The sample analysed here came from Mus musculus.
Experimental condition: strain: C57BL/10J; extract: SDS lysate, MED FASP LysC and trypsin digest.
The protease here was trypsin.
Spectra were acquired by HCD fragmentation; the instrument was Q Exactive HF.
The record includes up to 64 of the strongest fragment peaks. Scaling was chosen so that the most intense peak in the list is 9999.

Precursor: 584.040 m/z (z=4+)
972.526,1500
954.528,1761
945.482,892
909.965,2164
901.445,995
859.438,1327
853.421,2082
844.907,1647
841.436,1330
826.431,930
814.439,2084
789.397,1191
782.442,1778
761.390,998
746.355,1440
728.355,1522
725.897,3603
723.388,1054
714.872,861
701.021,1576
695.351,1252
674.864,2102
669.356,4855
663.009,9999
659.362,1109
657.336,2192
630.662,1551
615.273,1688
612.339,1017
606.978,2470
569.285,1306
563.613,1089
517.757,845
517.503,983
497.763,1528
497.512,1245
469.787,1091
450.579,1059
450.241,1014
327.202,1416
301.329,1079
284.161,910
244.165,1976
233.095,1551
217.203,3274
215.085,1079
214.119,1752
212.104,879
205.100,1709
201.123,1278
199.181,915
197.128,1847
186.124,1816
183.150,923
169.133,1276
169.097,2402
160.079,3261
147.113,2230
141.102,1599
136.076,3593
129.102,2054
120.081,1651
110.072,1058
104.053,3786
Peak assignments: 104.053: Imm-M | 120.081: Imm-F | 136.076: Imm-Y | 205.100: a2 | 215.085: b2-H2O | 233.095: b2 | 450.241: y10³⁺ | 450.579: y10³⁺+i | 497.512: y16⁴⁺ | 497.763: y16⁴⁺+i | 569.285: y13³⁺ | 606.978: y14³⁺ | 630.662: y15³⁺ | 663.009: y16³⁺ | 674.864: y10²⁺ | 701.021: y17³⁺ | 789.397: y12²⁺ | 844.907: y13-NH3²⁺ | 853.421: y13²⁺ | 901.445: y14-NH3²⁺ | 909.965: y14²⁺ | 945.482: y15²⁺
Match: MTNPAIQNDFSYYRRTLSR (very likely, 90%)
Modified residues: none; Formula: C101H157N31O31S; Monoisotopic mass: 2332.1382 Da; Intensity explained: 40%; Bonds covered: 7 of 18; Protein: CYFIP-related Rac1 interactor B (Cyrib, Q921M7); Residues: 147-165; Observed mass: 2332.131 Da